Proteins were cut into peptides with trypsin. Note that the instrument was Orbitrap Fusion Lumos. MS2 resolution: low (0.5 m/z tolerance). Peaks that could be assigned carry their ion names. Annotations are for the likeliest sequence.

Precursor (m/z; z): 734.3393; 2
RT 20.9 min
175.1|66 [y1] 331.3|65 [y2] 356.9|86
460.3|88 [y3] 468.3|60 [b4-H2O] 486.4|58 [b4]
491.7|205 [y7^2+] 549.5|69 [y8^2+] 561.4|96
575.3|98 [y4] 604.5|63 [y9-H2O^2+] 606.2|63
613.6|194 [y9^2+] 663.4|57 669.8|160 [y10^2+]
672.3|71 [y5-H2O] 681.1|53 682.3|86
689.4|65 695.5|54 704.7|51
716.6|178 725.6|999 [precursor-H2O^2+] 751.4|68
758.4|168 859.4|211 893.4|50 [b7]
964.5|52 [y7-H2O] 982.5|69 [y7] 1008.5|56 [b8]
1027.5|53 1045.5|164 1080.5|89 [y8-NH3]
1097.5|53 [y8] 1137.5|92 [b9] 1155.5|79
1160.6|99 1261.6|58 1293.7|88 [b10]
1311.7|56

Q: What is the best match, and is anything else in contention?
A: EIKDEYDDERR [99%]

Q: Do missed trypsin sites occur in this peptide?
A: Missed cleavages: 2; C-terminal to K3 and R10.

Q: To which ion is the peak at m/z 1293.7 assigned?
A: You are looking at b10 at m/z 1293.7, which corresponds to the first 10 residues (EIKDEYDDER), charge 1+.

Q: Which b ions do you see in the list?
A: b4, b7, b8, b9 and b10.

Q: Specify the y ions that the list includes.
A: y1, y2, y3, y4, y7, y8, y9 and y10.